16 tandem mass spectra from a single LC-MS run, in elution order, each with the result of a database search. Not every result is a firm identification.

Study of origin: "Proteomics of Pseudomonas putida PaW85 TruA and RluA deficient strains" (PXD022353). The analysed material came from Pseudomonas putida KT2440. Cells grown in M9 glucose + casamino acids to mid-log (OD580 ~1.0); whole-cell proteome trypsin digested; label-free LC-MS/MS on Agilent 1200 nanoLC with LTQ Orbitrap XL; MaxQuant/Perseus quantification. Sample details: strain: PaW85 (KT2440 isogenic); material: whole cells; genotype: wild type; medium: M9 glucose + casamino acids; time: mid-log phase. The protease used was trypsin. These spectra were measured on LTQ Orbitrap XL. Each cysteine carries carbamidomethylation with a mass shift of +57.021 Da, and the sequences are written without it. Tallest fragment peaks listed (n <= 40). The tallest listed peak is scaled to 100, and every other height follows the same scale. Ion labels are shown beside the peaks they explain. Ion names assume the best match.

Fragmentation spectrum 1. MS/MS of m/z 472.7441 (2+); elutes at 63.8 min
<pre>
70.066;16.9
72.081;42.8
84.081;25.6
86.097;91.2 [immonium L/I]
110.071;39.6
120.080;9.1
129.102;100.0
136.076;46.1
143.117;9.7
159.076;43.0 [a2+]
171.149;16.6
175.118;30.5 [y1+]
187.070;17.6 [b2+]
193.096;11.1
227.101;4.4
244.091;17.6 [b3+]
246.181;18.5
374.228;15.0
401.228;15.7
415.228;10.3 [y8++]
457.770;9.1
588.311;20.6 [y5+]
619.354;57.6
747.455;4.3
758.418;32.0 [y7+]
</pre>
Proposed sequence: DAGLDQGIR - 0.98
Modified residues: none
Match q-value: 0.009

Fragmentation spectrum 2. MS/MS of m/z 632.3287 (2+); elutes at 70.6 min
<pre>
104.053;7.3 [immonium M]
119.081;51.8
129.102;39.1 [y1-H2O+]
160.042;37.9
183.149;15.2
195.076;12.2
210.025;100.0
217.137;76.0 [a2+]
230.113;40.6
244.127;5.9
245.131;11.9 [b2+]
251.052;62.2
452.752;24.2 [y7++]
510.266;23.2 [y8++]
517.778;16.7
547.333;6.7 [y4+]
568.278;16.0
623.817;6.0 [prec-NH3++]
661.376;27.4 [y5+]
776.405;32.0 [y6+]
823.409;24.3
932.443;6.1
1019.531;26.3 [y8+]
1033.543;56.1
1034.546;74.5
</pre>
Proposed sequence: MLDKDNPFRK - 0.99
Modified residues: none
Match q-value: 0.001

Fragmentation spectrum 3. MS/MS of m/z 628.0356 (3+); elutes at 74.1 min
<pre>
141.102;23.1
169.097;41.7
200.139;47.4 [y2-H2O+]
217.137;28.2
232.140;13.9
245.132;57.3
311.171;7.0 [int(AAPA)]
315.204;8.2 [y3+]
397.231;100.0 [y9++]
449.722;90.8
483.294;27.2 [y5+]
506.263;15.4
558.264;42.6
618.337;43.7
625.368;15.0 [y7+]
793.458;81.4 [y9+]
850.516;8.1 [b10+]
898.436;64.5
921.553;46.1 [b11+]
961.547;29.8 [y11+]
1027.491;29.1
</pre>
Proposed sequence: LKVAGAAPAAAPAPAAAPAPAK - 0.90
Modified residues: none
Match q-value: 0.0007

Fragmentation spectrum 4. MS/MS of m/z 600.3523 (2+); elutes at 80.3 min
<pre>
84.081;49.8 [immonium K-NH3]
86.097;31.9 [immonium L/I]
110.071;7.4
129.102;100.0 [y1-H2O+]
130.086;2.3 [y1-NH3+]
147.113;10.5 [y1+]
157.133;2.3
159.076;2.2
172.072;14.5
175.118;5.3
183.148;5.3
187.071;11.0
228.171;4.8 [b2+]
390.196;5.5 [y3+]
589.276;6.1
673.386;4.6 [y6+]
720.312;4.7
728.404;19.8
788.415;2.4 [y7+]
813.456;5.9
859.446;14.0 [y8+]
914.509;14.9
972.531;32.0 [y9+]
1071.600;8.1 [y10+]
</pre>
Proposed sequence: KVLADLAVNEK - 0.99
Modified residues: none
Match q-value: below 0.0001

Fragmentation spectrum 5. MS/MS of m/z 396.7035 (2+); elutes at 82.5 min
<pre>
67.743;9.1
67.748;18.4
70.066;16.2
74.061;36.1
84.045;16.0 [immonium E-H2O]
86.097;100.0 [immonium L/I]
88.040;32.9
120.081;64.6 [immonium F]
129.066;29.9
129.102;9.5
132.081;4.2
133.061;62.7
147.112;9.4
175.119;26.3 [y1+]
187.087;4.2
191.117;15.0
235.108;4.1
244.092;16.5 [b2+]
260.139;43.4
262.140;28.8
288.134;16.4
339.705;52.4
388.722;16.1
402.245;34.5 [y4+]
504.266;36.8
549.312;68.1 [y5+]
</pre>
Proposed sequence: NEFLGGR - 0.85
Modified residues: none
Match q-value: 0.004

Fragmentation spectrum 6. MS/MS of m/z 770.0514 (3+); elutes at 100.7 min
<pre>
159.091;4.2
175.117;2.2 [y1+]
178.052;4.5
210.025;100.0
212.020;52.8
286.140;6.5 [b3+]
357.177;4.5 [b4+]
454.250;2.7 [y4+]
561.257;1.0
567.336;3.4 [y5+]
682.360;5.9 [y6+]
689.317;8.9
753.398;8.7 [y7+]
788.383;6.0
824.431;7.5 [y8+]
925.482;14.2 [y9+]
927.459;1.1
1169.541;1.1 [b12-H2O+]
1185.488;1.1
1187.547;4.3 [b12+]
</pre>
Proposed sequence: ADVAVTNKADDSPVTAADLAAHR - 0.90
Modified residues: none
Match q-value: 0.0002

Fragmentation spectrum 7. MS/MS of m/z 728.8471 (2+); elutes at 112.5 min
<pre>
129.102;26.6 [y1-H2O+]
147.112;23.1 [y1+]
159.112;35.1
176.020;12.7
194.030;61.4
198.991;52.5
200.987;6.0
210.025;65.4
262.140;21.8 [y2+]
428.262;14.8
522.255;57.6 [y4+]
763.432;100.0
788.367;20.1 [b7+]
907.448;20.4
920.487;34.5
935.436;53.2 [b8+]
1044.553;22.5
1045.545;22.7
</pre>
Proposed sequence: SRGMEVQFPYDK - 0.90
Modified residues: none
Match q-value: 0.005

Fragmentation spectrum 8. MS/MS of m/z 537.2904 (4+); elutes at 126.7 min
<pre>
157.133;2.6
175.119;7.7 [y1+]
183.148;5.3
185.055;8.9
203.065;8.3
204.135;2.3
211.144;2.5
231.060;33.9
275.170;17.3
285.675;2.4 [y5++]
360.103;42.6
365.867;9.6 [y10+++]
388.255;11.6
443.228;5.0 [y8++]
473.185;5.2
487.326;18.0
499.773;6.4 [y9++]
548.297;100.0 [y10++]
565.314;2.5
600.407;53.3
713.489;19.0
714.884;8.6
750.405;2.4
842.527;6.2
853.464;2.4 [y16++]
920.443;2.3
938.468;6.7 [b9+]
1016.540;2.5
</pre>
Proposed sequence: FVGHPLADTIPLEADRPAAR - 0.90
Modified residues: none
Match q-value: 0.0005

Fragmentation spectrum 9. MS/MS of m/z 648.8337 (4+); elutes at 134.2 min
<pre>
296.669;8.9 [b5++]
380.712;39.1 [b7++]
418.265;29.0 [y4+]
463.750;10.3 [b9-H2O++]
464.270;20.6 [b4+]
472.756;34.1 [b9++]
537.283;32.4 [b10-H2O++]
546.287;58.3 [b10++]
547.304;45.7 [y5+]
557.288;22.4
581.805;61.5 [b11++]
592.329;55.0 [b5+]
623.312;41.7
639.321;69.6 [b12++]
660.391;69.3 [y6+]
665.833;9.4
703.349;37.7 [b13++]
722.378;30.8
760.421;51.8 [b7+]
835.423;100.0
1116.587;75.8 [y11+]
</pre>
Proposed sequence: RGIHQPAPSFADQAGGNDLLETGIK - 0.99
Modified residues: none
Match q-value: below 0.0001

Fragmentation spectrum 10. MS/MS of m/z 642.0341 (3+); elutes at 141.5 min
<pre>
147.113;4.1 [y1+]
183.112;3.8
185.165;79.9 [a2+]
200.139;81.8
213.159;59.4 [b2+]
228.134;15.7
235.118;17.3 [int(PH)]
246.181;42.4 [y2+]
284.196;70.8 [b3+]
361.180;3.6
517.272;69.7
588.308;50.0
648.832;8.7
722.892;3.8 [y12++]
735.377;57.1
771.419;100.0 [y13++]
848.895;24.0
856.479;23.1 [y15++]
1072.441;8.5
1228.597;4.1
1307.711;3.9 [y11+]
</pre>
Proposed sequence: VIAVPHDKLSQLYVDVK - 0.60 / VLAVPHDKLSQLYVDVK - 0.30

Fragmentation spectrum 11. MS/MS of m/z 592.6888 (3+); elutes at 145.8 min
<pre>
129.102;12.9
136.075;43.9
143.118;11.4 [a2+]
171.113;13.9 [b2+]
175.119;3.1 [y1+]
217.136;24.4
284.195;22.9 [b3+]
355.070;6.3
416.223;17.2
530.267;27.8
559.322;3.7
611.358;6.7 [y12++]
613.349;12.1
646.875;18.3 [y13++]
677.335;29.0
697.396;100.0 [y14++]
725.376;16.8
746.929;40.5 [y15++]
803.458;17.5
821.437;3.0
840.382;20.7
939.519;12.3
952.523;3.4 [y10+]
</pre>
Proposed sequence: GLLVTAIRPPTVPAGSAR - 0.90
Modified residues: none
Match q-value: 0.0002

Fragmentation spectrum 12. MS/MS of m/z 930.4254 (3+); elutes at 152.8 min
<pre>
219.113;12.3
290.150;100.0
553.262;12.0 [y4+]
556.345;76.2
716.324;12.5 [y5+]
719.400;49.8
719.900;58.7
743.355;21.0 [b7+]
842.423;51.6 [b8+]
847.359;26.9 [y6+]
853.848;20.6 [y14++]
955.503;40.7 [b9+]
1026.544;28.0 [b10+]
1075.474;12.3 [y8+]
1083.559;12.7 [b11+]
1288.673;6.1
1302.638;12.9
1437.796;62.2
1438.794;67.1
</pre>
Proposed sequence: KGEAEEVVIAGPTCDSADIMYENYK - 0.90
Modified residues: only the fixed ones
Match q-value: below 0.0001
Likely co-fragmented peptide: FAAMPIEEVAKDPQALK (2+), giving b2+ 219.113, b3+ 290.150, y5+ 556.345, b12+ 1302.638, y13+ 1437.796

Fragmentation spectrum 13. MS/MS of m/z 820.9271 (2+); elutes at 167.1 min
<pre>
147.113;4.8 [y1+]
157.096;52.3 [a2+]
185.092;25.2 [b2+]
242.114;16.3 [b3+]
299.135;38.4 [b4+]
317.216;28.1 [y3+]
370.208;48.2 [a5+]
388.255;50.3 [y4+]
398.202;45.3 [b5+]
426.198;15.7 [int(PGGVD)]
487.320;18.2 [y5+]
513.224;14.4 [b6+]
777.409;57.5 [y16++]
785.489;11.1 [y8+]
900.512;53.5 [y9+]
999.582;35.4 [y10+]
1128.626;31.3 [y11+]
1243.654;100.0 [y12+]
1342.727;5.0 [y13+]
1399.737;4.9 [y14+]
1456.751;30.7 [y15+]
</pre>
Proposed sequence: SPGGVDEVDNALVAGLK - 0.50 / SPGGVDEVDNALVAGIK - 0.50

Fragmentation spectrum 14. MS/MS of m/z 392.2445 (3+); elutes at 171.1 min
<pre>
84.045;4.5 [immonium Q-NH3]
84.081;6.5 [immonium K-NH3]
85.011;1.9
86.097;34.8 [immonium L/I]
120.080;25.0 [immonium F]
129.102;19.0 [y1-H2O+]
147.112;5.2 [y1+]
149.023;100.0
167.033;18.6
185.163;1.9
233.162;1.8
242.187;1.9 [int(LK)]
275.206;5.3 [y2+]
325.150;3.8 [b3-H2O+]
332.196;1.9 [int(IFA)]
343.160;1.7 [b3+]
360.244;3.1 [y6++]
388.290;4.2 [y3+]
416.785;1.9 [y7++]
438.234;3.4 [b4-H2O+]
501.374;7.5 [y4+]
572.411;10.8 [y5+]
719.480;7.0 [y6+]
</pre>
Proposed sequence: QDVIFALLKK - 0.99
Modified residues: none
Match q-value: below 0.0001

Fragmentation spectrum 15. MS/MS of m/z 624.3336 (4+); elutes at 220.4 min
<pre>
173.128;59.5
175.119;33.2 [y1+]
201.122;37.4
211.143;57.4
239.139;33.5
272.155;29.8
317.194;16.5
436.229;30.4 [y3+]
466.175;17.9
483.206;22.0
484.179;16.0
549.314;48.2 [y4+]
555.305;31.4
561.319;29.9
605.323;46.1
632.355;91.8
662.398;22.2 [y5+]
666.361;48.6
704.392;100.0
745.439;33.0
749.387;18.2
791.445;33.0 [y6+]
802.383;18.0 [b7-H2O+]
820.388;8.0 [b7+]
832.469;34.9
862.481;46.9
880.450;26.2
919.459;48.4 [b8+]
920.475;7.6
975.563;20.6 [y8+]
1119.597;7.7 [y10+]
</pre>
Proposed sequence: RYNLEGSVVASAQGSALELINFR - 0.90
Modified residues: none
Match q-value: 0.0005

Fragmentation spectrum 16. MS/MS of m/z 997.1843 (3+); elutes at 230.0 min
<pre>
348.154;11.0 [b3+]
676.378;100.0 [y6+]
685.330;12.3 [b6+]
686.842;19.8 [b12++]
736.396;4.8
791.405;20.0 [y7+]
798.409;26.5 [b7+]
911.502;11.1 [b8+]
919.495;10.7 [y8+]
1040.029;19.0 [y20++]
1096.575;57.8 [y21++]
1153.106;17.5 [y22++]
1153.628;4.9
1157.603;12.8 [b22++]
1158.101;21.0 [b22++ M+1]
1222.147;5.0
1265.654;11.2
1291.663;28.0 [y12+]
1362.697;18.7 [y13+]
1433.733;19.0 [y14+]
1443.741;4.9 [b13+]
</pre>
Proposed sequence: FAELSHILFDQAALAAGDSLKDPAAYVR - 0.90
Modified residues: none
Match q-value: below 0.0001